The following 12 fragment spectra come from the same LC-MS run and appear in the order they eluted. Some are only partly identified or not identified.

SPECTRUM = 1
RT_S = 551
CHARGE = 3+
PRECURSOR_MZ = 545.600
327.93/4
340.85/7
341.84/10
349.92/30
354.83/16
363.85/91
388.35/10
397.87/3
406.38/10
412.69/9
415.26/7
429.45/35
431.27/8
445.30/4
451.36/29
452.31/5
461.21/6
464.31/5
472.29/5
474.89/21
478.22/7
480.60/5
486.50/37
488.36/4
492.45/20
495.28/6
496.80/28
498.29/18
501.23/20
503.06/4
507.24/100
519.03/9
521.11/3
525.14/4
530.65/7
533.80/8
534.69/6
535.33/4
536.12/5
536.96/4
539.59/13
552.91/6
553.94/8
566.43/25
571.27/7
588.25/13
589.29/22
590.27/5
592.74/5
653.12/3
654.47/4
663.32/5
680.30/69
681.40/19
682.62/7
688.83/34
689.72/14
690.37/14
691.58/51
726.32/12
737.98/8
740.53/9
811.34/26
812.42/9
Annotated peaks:
- y1 +K(tmtpro), 451.36
- y2 +D, 566.43
- y3 +N, 680.30
- y4 +M, 811.34
- y4 2+, 406.38
- y5 2+ +H, 474.89
- y7 2+ +GT, 553.94
- b5 2+, 412.69
- b6 2+ +M, 478.22
- b7 2+ +N, 535.33
- b8 2+ +D, 592.74
- y8-H3PO4 2+, 588.25
- b2-H3PO4, 431.27
- b3-H3PO4, 488.36
- b4-H3PO4, 589.29
- b5-H3PO4, 726.32
- b5-H3PO4 2+, 363.85
- b6-H3PO4 2+, 429.45
- b7-H3PO4 2+, 486.50
- a2, 501.23
- p-H2O 3+, 539.59
- y1 isotope, 452.31
- b4-H3PO4 isotope, 590.27
- y3 isotope, 681.40
- y4 isotope, 812.42
Best match: (tmtpro)-GS(ph)GTHMNDK(tmtpro) (confidence 95%)
Cleavages seen: 6 of 8 | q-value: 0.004 | Protein: Basigin (Bsg, P18572)

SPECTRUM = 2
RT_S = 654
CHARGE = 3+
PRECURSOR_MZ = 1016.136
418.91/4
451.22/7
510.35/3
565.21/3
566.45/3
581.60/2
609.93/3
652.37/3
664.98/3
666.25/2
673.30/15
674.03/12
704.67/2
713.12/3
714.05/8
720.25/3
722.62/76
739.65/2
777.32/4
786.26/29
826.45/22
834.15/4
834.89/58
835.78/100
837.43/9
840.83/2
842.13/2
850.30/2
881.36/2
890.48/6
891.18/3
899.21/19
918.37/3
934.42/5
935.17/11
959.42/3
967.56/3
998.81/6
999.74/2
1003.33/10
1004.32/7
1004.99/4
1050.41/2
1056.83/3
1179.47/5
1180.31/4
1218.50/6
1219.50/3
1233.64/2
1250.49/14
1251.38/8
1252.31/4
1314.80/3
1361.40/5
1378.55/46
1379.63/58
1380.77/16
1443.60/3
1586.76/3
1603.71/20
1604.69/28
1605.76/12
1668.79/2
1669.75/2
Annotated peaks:
- y1 +K(tmtpro), 451.22
- y2 +N, 565.21
- y3 +S, 652.37
- y6 +S(ph)PS, 1003.33
- y8 +SQ, 1218.50
- y9 2+ +Q, 674.03
- y10 +P, 1443.60
- y10 2+, 722.62
- y11 2+ +Q, 786.26
- y12 +P, 1668.79
- y12 2+, 834.89
- y13 2+ +Q, 899.21
- y14 2+ +A, 934.42
- y15 2+ +E, 998.81
- b5, 720.25
- b8 +NTD, 1050.41
- b10 +EA, 1250.49
- b11 +Q, 1378.55
- b13 +PQ, 1603.71
- y10-H3PO4 2+, 673.30
- y11-H2O 2+, 777.32
- b7-NH3, 918.37
- y6 isotope, 1004.32
- b10 isotope, 1251.38
- y12 isotope, 1669.75
Best match: (tmtpro)-DGGGENTDEAQPQPQSQS(ph)PSSNK(tmtpro) (confidence 95%)
Cleavages seen: 13 of 22 | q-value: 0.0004 | Protein: Serine/threonine-protein phosphatase 2A 56 kDa regulatory subunit (Ppp2r5d, Q7TNL5)

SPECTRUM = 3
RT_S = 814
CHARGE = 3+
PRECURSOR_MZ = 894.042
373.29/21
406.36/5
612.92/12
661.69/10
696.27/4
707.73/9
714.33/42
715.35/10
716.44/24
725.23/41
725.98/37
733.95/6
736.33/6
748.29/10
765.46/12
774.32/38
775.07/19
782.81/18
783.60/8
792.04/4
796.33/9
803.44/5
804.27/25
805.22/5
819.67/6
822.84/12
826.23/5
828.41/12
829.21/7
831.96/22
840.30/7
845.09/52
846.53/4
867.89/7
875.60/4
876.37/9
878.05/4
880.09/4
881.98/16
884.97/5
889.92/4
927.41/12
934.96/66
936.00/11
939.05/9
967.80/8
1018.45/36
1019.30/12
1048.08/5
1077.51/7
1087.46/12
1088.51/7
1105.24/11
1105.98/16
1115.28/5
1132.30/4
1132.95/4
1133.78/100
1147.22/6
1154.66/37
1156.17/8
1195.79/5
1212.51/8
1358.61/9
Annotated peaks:
- y3 +TPR, 373.29
- y6 +PED, 714.33
- y11 2+, 661.69
- y13 2+ +PQ, 774.32
- y14 2+ +D, 831.96
- y16 2+ +VD, 939.05
- b1 +(tmtpro)-T, 406.36
- b5, 804.27
- b7 +VD, 1018.45
- b8 +D, 1133.78
- b10 +PQ, 1358.61
- b11 2+ +H, 748.29
- b12 2+ +C(cam), 828.41
- b18 2+, 1154.66
- y6-H2O, 696.27
- y9-H3PO4, 927.41
- y10-H3PO4, 1087.46
- y11-H3PO4 2+, 612.92
- y13-H2O 2+, 765.46
- y14-H3PO4 2+, 782.81
- y14-H2O 2+, 822.84
- b9-H2O, 1212.51
- b15-H3PO4 2+, 934.96
- b17-H3PO4 2+, 1048.08
- b19-H3PO4 2+, 1156.17
- y6 isotope, 715.35
- b5 isotope, 805.22
- b7 isotope, 1019.30
- y10-H3PO4 isotope, 1088.51
Best match: (tmtpro)-TGPEDVDDPQHC(cam)SGS(ph)PEDTPR (confidence 90%); else (tmtpro)-TGPEDVDDPQHC(cam)S(ph)GSPEDTPR (confidence 5%)
The site of the modification is ambiguous.
Cleavages seen: 9 of 20

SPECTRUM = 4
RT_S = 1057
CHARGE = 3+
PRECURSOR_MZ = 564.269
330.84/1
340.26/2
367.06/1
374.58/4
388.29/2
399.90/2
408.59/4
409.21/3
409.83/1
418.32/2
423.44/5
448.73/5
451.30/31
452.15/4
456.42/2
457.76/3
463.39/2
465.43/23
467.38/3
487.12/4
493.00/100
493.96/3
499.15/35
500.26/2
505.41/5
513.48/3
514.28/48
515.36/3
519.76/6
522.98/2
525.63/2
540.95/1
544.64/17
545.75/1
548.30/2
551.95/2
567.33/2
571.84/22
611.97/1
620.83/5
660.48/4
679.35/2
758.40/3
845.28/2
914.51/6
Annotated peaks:
- y1 +K(tmtpro), 451.30
- y3 +LD, 679.35
- y5 2+ +SS(ph), 467.38
- b4, 758.40
- b5 +S, 845.28
- b8 2+ +S(ph)LD, 620.83
- y2-H2O, 548.30
- b4-H3PO4, 660.48
- b6-H3PO4, 914.51
- b6-H3PO4 2+, 457.76
- b7-H3PO4 2+, 514.28
- b8-H3PO4 2+, 571.84
- y1 isotope, 452.15
Best match: (tmtpro)-SAS(ph)QSS(ph)LDK(tmtpro) (confidence 50%); else (tmtpro)-S(ph)ASQSS(ph)LDK(tmtpro) (confidence 30%); else (tmtpro)-S(ph)ASQS(ph)SLDK(tmtpro) (confidence 5%); else something unlisted (confidence 15%)
The site of the modification is ambiguous.
Protein: C-Jun-amino-terminal kinase-interacting protein 4 (Spag9, Q58A65)

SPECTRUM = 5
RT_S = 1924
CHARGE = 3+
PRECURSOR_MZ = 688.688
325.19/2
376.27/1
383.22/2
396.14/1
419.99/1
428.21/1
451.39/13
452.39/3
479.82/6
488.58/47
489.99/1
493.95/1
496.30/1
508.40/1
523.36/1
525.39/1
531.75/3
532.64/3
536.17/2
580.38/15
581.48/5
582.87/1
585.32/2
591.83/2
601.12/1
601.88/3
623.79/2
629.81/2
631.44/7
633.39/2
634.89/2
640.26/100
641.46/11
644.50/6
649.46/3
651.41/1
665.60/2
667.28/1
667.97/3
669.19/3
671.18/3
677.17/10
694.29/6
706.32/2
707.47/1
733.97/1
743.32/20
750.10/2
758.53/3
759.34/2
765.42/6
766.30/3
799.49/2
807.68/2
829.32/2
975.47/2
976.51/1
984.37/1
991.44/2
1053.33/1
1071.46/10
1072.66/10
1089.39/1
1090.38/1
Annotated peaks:
- y1 +K(tmtpro), 451.39
- y4 +NAE, 765.42
- y6 2+ +PI, 488.58
- y7 2+ +S, 531.75
- b13 2+, 807.68
- y10-H3PO4 2+, 665.60
- b5-H3PO4, 706.32
- b8-H2O, 1071.46
- b13-H3PO4 2+, 758.53
- y2 or b3, 580.38
- y11 2+ or b12 2+, 743.32
- y1 isotope, 452.39
- b5-H3PO4 isotope, 707.47
- y4 isotope, 766.30
Best match: (tmtpro)-SSTGS(ph)PTSPINAEK(tmtpro) (confidence 65%); else (tmtpro)-SS(ph)TGSPTSPINAEK(tmtpro) (confidence 15%); else (tmtpro)-S(ph)STGSPTSPINAEK(tmtpro) (confidence 10%); else (tmtpro)-SST(ph)GSPTSPINAEK(tmtpro) (confidence 10%)
The site of the modification is ambiguous.

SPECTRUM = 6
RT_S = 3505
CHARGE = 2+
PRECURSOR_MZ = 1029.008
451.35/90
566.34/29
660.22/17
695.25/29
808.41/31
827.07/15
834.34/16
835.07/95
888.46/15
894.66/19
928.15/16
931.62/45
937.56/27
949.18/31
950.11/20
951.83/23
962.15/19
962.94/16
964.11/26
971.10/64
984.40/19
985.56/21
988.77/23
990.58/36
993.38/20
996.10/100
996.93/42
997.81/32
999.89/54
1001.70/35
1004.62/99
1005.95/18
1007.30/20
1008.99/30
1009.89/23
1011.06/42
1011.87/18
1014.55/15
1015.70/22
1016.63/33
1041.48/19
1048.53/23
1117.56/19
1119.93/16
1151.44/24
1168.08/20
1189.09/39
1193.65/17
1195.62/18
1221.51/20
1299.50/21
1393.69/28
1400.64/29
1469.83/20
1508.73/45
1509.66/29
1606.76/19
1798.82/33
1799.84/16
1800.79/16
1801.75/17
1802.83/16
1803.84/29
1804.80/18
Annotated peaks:
- y1 +K(tmtpro), 451.35
- y2 +D, 566.34
- y3 +E, 695.25
- y4 +L, 808.41
- y5 +E, 937.56
- y8 +SFQ, 1299.50
- y9 +T, 1400.64
- b11, 1606.76
- y6-NH3, 1048.53
- y7-NH3, 1195.62
- y10-H3PO4, 1469.83
- b4-H3PO4, 660.22
- b8-H3PO4, 1151.44
- b10-H3PO4, 1393.69
- b11-H3PO4, 1508.73
- a8, 1221.51
- b11-H3PO4 isotope, 1509.66
Best match: (tmtpro)-NAS(ph)TSFQELEDK(tmtpro) (confidence 85%); else (tmtpro)-NAST(ph)SFQELEDK(tmtpro) (confidence 10%)
The site of the modification is ambiguous.
Cleavages seen: 7 of 11 | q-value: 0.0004 | Protein: DnaJ homolog subfamily C member 2 (Dnajc2, P54103)

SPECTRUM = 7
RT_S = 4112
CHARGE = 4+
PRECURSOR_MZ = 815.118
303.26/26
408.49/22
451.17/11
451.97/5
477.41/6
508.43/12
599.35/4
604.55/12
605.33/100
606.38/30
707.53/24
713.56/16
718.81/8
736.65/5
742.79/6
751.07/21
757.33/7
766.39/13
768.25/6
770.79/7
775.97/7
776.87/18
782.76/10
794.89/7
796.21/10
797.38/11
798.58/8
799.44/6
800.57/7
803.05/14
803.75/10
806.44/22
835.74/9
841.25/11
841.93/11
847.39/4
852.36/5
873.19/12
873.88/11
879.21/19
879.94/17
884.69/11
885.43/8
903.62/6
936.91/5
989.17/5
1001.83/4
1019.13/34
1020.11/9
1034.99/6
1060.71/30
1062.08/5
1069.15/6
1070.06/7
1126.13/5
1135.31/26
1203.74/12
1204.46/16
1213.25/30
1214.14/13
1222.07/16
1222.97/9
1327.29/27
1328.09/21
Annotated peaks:
- y2 +GK(tmtpro), 508.43
- y3 +P, 605.33
- y3 2+, 303.26
- y4 +L, 718.81
- y5 2+ +P, 408.49
- b4, 707.53
- b12 2+, 879.94
- b14 2+ +DY, 1019.13
- b16 2+ +TM, 1135.31
- b20 2+, 1327.29
- y6-H2O, 884.69
- y9-H2O, 1203.74
- b11-H3PO4 2+, 766.39
- b15-H2O 2+, 1060.71
- b16-H2O 2+, 1126.13
- b18-H2O 2+, 1213.25
- y3 isotope, 606.38
Best match: (tmtpro)-LDSSEMDHS(ph)ENEDYTMSSPLPGK(tmtpro) (confidence 40%); else (tmtpro)-LDSS(ph)EMDHSENEDYTMSSPLPGK(tmtpro) (confidence 15%); else (tmtpro)-LDS(ph)SEMDHSENEDYTMSSPLPGK(tmtpro) (confidence 15%); else (tmtpro)-LDSSEMDHSENEDYTMSS(ph)PLPGK(tmtpro) (confidence 10%); else something unlisted (confidence 20%)
The site of the modification is ambiguous.
Protein: Sister chromatid cohesion protein PDS5 homolog B (Pds5b, Q4VA53)

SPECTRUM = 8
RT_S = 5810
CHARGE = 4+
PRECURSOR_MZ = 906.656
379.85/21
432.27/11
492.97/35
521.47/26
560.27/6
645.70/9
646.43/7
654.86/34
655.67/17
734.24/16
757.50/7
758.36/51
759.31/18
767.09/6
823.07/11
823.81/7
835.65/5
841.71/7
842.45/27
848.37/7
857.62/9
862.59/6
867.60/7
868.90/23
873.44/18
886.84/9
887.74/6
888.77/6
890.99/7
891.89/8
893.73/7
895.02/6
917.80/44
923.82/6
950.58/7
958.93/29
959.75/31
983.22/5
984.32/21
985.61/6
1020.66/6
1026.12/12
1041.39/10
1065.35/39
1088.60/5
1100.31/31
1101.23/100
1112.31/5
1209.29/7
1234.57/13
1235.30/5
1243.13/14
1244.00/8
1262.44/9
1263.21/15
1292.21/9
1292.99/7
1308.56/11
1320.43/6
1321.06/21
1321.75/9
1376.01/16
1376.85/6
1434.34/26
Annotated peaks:
- y4, 432.27
- y5 +Q, 560.27
- y7 +PT, 758.36
- y7 2+, 379.85
- y9 +PE, 984.32
- y9 2+, 492.97
- y10 +G, 1041.39
- y10 2+, 521.47
- b16 2+, 958.93
- b18 2+ +PD, 1065.35
- b19 2+ +A, 1100.31
- b19 3+, 734.24
- b22 2+ +S(ph)SE, 1292.21
- b23 2+ +G, 1321.06
- b22-H3PO4 2+, 1243.13
- y7 isotope, 759.31
Best match: (ac)-MEDVTLHIVERPYSGFPDAS(ph)SEGPEPTQGEAR (confidence 45%); else (ac)-MEDVTLHIVERPYSGFPDASS(ph)EGPEPTQGEAR (confidence 25%); else (ac)-MEDVT(ph)LHIVERPYSGFPDASSEGPEPTQGEAR (confidence 5%); else (ac)-MEDVTLHIVERPY(ph)SGFPDASSEGPEPTQGEAR (confidence 5%); else something unlisted (confidence 20%)
The site of the modification is ambiguous.
Protein: Caveolae-associated protein 1 (Cavin1, O54724)

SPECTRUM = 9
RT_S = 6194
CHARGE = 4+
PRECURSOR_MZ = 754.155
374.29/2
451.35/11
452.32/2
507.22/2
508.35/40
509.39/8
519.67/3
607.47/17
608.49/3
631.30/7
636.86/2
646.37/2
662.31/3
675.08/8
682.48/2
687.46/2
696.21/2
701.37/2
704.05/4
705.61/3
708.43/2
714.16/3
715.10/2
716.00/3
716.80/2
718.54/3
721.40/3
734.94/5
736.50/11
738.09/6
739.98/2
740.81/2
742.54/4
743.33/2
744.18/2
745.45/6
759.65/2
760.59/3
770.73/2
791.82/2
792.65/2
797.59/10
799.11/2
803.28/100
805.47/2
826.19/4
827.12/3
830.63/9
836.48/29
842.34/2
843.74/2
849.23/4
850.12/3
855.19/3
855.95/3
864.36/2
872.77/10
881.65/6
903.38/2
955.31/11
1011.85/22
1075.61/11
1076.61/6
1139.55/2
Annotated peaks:
- y1 +K(tmtpro), 451.35
- y2 +G, 508.35
- y3 +V, 607.47
- y4 +E, 736.50
- b15 2+, 955.31
- b16 2+ +I, 1011.85
- b17 2+ +Q, 1075.61
- y4-H2O, 718.54
- b11-H3PO4 2+, 704.05
- b14-H2O 2+, 872.77
- y12-H2O 2+ or b19 3+, 803.28
- y1 isotope, 452.32
- y2 isotope, 509.39
- y3 isotope, 608.49
Best match: (tmtpro)-S(ph)PPGSARPQELVGTFIQQEVGK(tmtpro) (confidence 85%); else (tmtpro)-SPPGS(ph)ARPQELVGTFIQQEVGK(tmtpro) (confidence 10%)
The site of the modification is ambiguous.
Cleavages seen: 7 of 21 | Protein: Protein transport protein Sec16A (Sec16a, E9QAT4)

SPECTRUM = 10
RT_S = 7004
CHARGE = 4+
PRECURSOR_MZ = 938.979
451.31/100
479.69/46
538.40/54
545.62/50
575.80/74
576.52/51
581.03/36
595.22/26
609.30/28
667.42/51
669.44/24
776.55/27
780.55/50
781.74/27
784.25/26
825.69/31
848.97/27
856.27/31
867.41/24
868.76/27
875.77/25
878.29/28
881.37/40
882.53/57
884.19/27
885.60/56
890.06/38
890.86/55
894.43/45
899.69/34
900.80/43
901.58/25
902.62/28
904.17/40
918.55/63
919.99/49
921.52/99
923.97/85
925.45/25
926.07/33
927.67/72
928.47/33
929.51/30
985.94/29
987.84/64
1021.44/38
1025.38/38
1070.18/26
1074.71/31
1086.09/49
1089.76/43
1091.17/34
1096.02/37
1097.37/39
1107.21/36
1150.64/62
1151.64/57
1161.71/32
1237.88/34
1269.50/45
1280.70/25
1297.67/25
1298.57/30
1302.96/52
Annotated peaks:
- y2 +SK(tmtpro), 538.40
- y3 +E, 667.42
- y4 +I, 780.55
- y7 +PC(cam)I, 1150.64
- y16 2+, 1096.02
- b3 +(tmtpro)-SSP, 576.52
- b5 +SL, 776.55
- b8 +SIL, 1089.76
- b18 2+, 1025.38
- b21 2+ +YYV, 1237.88
- y1 or a2, 451.31
- y4 isotope, 781.74
Best match: (tmtpro)-SSPSLSILAGGQC(cam)NESVGYYVEPC(cam)IIESK(tmtpro) (confidence 90%)
Cleavages seen: 10 of 28 | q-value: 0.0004 | Protein: Delta-1-pyrroline-5-carboxylate dehydrogenase, mitochondrial (Aldh4a1, Q8CHT0)

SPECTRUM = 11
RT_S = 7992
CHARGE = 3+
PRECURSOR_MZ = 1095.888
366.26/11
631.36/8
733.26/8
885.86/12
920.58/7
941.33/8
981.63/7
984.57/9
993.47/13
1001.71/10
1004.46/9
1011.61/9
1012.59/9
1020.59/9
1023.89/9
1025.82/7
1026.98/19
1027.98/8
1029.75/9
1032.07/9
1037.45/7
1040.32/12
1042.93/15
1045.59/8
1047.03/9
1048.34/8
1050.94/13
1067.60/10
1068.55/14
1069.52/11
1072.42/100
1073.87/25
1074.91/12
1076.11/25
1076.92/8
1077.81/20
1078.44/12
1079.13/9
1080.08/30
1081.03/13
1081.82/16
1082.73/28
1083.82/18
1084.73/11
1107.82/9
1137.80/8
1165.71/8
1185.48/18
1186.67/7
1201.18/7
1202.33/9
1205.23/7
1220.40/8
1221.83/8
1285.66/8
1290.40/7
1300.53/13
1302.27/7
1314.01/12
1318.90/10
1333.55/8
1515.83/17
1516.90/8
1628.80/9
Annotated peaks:
- y7, 733.26
- y10 +PEI, 1072.42
- y11 +I, 1185.48
- y12 +D, 1300.53
- y15 +LSQ, 1628.80
- y20 2+, 1023.89
- b5, 941.33
- b6 +V, 1040.32
- b14 2+, 885.86
- b16 2+ +SQ, 993.47
- b17 2+ +D, 1050.94
- b18 2+ +I, 1107.82
- b20 2+ +PE, 1220.40
- b3-H3PO4, 631.36
- b15-H2O 2+, 920.58
- b16-H2O 2+, 984.57
- y11 isotope, 1186.67
Best match: (tmtpro)-TRS(ph)PDVISSASTALSQDIPEIASEALSR (confidence 35%); else (tmtpro)-TRSPDVISSAS(ph)TALSQDIPEIASEALSR (confidence 20%); else (tmtpro)-TRSPDVISSAST(ph)ALSQDIPEIASEALSR (confidence 15%); else (tmtpro)-TRSPDVISS(ph)ASTALSQDIPEIASEALSR (confidence 10%); else something unlisted (confidence 20%)
The site of the modification is ambiguous.

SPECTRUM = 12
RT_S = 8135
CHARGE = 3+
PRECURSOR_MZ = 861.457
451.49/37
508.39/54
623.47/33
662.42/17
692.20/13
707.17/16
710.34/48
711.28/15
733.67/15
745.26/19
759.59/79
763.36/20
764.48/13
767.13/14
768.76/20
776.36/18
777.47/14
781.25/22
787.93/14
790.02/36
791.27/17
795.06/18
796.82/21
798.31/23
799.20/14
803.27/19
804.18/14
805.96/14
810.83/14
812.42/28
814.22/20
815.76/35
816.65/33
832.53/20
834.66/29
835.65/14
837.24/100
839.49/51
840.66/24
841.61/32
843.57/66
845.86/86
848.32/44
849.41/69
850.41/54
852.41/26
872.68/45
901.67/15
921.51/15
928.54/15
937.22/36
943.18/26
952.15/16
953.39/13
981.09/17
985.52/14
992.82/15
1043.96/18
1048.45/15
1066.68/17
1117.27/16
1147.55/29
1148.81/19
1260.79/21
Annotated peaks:
- y1 +K(tmtpro), 451.49
- y2 +G, 508.39
- y3 +D, 623.47
- y4 +S, 710.34
- y5 +E, 839.49
- b6, 1048.45
- b7 +V, 1147.55
- b8 +L, 1260.79
- b10 2+ +QE, 759.59
- b12 2+ +IL, 872.68
- b13 2+ +E, 937.22
- b11-H3PO4 2+, 767.13
- b11 2+ or y12-H2O 2+, 815.76
- b16 2+ or y16-H2O 2+, 1066.68
- y4 isotope, 711.28
- y5 isotope, 840.66
Best match: (tmtpro)-QS(ph)TSFLVLQEILESDGK(tmtpro) (confidence 40%); else (tmtpro)-QSTS(ph)FLVLQEILESDGK(tmtpro) (confidence 40%); else (tmtpro)-QST(ph)SFLVLQEILESDGK(tmtpro) (confidence 20%)
The site of the modification is ambiguous.
Protein: PDZ and LIM domain protein 1 (Pdlim1, O70400)

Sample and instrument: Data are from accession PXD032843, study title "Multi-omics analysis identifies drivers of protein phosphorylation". organism=Mus musculus. Sample details: strain: Collaborative Cross strains (mixed in multiplex); material: kidney; treatment: fasted 6 hours; extract: Fe-NTA phosphopeptide enrichment; multiplexed samples: male and female mice of 58 Collaborative Cross strains plus pooled reference. enzyme=trypsin. Fragmentation = CID. Expect fragment mass errors of up to 0.5 m/z.